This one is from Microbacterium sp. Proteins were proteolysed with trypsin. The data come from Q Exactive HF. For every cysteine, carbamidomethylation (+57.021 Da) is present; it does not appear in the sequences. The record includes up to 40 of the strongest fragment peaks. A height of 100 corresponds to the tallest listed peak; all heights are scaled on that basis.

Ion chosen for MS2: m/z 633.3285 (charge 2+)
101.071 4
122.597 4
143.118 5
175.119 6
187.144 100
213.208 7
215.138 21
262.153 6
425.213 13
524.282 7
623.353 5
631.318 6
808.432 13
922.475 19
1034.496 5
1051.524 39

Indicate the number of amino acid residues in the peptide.
Length: 11 residues.

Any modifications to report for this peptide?
No, none.

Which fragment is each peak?
Imm-Q = 101.071, y1 = 175.119, a2 = 187.144, b2 = 215.138, y2 = 262.153, y3 = 425.213, y4 = 524.282, y5 = 623.353, y7 = 808.432, y8 = 922.475, y9-NH3 = 1034.496, y9 = 1051.524

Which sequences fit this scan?
* TIENGQVVYSR: 99%

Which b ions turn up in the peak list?
b2.

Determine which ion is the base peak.
m/z 187.144, ion a2, the first 2 residues (TI), charge 1+, minus CO.

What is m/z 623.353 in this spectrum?
The identity of the m/z 623.353 peak is y5: the last 5 residues (VVYSR), charge 1+.

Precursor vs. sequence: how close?
The mass error is +1.0 ppm, as the calculated m/z is 633.3279.